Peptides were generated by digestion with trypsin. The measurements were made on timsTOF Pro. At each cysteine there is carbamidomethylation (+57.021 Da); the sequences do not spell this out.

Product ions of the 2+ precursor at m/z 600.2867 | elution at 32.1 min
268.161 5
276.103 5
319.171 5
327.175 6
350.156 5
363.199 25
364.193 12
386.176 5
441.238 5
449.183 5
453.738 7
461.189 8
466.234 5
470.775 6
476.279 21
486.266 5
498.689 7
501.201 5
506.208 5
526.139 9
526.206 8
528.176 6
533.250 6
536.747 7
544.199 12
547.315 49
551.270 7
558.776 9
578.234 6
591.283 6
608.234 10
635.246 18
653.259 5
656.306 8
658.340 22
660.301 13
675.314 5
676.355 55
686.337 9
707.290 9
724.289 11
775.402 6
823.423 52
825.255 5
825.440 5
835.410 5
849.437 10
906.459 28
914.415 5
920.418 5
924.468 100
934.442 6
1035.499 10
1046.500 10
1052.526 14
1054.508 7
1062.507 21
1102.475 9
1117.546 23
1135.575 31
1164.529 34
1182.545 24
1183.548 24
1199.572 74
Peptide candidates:
* M(ox)QTFEAITSR | confident, 99%
Modified residues: oxidation on M1
Explained intensity: 46%
Cleavages seen: 7 of 9
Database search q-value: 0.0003
Residues the ladder does not order: T8-R10
Labelled peaks: 363.199 (y3 +TSR), 476.279 (y4 +I), 547.315 (y5 +A), 676.355 (y6 +E), 823.423 (y7 +F), 924.468 (y8 +T), 1052.526 (y9 +Q), 276.103 (b2 +M(ox)Q), 653.259 (b5 +TFE), 724.289 (b6 +A), 658.340 (y6-H2O), 906.459 (y8-H2O), 453.738 (y8-H2O 2+), 1035.499 (y9-NH3), 506.208 (b4-H2O), 635.246 (b5-H2O), 920.418 (b8-H2O), 591.283 (p-H2O 2+)